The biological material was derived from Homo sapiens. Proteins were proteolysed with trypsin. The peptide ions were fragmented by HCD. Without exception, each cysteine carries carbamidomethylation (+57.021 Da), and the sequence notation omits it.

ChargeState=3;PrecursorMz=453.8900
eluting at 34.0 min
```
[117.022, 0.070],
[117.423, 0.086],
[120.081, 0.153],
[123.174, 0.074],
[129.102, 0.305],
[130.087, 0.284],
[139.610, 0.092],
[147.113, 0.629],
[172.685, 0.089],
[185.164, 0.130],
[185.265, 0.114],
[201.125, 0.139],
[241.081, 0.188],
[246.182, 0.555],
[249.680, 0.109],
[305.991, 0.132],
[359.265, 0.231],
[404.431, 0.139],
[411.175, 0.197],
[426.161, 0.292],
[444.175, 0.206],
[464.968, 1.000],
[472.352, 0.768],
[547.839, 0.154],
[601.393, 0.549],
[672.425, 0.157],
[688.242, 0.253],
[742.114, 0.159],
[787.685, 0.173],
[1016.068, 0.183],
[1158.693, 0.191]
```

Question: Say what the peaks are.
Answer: 147.113 = y1, 246.182 = y2, 359.265 = y3, 472.352 = y4, 601.393 = y5, 672.425 = y6, 444.175 = b4, 688.242 = b6, 129.102 = y1-H2O, 130.087 = y1-NH3, 426.161 = b4-H2O

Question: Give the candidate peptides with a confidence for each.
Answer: QGEEEDAEIIVK
Confidence in the match: very likely
Competing matches: none

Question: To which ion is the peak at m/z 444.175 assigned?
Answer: The peak at m/z 444.175 comes from b4, that is, the first 4 residues (QGEE), charge 1+.

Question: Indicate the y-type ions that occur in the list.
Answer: y1, y2, y3, y4, y5 and y6.

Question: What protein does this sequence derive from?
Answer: Poly(U)-binding-splicing factor PUF60 (PUF60, Q9UHX1), residues 503 to 514.

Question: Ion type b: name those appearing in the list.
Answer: b4 and b6.